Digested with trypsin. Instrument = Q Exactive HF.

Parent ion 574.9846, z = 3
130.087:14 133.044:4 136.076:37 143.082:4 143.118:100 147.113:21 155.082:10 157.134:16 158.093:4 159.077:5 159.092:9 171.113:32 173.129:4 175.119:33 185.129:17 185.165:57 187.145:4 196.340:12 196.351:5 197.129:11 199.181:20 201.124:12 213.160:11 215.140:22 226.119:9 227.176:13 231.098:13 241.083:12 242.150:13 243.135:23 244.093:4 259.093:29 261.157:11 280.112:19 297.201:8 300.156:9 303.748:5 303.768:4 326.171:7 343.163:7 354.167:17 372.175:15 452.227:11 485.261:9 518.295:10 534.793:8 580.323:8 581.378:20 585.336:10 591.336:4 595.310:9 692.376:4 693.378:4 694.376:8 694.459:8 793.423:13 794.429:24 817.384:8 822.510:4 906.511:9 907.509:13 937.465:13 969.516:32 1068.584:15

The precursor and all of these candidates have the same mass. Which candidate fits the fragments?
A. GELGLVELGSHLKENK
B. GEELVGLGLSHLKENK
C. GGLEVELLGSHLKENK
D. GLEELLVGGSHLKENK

The answer is D. b and y ions matched to peaks: 4 for A, 3 for B, 3 for C and 10 for D.

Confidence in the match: very strong
Peak labels: a2 = 143.118, b2 = 171.113, y9 = 969.516, y1 = 147.113, LEE-H2O internal = 354.167, y10 = 1068.584, LEE internal = 372.175, y1-NH3 = 130.087, y2 = 261.157, y4 = 518.295, b3 = 300.156, y9^2+ = 485.261, y10^2+ = 534.793, y11^2+ = 591.336